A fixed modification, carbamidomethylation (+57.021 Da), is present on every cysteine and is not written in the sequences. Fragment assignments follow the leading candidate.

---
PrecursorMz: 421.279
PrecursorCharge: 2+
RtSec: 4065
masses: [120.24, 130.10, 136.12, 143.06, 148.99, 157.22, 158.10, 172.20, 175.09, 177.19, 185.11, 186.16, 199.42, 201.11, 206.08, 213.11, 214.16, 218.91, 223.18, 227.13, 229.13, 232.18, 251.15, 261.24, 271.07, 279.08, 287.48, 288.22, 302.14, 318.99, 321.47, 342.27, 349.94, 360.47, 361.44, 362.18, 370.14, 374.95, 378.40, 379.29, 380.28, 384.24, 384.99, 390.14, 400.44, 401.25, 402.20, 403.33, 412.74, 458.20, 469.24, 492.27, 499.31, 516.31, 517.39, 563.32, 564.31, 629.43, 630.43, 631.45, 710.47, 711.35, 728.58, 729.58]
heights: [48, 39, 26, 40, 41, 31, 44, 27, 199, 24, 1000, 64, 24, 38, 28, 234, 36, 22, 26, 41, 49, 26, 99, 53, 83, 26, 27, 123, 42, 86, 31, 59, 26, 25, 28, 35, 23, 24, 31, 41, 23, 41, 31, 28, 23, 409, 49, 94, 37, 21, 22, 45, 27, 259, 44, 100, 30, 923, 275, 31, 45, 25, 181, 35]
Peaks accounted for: {"175.09": "y1 +R", "288.22": "y2 +L", "401.25": "y3 +I", "516.31": "y4 +D", "629.43": "y5 +L", "728.58": "y6 +V", "213.11": "b2 +IV", "158.10": "y1-NH3", "384.24": "y3-NH3", "499.31": "y4-NH3", "710.47": "y6-H2O", "185.11": "a2", "402.20": "y3 iso1", "517.39": "y4 iso1", "630.43": "y5 iso1", "729.58": "y6 iso1"}
Proposed peptide: IVLDILR
How sure: 0.99
Theoretical neutral mass: 840.5433 Da
Order taken from the database: none

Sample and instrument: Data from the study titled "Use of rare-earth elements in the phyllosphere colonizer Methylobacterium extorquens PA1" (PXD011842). Species of origin: Methylorubrum extorquens PA1. Sample details: strain: PA1; material: bacterial cells; setting: in planta (Arabidopsis thaliana phyllosphere). Peptides were generated by digestion with trypsin. The instrument was Orbitrap Fusion, and the fragmentation method was HCD. MS2 resolution: low (0.5 m/z tolerance).